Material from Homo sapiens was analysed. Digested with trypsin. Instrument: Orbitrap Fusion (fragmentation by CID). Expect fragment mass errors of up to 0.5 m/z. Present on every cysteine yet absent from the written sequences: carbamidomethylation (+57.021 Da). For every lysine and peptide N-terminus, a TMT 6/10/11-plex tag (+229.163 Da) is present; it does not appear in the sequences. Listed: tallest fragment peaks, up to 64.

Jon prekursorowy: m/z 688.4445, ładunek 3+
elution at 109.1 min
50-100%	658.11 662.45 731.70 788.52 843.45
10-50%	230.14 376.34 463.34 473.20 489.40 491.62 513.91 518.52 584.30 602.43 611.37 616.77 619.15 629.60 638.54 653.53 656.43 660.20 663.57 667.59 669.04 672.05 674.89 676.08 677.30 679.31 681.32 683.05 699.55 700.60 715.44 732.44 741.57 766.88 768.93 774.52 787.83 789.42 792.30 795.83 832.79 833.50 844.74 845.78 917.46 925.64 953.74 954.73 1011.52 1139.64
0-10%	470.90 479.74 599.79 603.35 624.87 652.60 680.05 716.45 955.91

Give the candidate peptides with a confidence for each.
#1 NEPVKPLQPLIK, probability 99%

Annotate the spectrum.
y1: 376.34
y2: 489.40
y3: 602.43
y4: 699.55
y6^2+: 470.90
b2: 473.20
b5^2+: 513.91
b7^2+: 619.15
b8^2+: 683.05
b9^2+: 731.70
b11^2+: 844.74
y3 isotope: 603.35
y4 isotope: 700.60

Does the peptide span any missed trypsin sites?
No site was missed.

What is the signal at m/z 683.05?
The identity of the m/z 683.05 peak is b8^2+: the first 8 residues (NEPVKPLQ), charge 2+.

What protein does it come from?
Serine/threonine-protein kinase Nek4 (NEK4, P51957), residues 438 to 449.